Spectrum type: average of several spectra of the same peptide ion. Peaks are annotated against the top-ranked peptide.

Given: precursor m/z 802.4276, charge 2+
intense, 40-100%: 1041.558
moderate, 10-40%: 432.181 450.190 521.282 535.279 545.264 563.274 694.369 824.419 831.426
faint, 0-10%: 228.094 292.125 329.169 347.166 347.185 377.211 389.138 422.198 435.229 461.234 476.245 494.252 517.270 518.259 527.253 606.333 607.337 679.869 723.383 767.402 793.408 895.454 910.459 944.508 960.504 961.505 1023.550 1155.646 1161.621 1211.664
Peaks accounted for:
b3-H2O 228.094
int(SFG) 292.125
y3 347.185
a5 422.198
b5-H2O 432.181
int(PLHS) 435.229
b5 450.190
int(LFEA) 461.234
y4-H2O 476.245
y4 494.252
y9(2+) 521.282
a6 535.279
b6-H2O 545.264
b6 563.274
y11(2+) 606.333
y5 607.337
y12(2+) 679.869
y6 694.369
y13(2+) 723.383
parent-H2O(2+) 793.408
y7 831.426
b9 910.459
y8 944.508
y9-H2O 1023.550
y9 1041.558
y11 1211.664
Candidates:
* ASSFGIPLHSLFEAK, 99%
Formula: C75H114N18O21
Matched intensity: 80%
Cleavages seen: 11 of 14

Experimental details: Sample origin: Zea mays. The experiment used CID for fragmentation.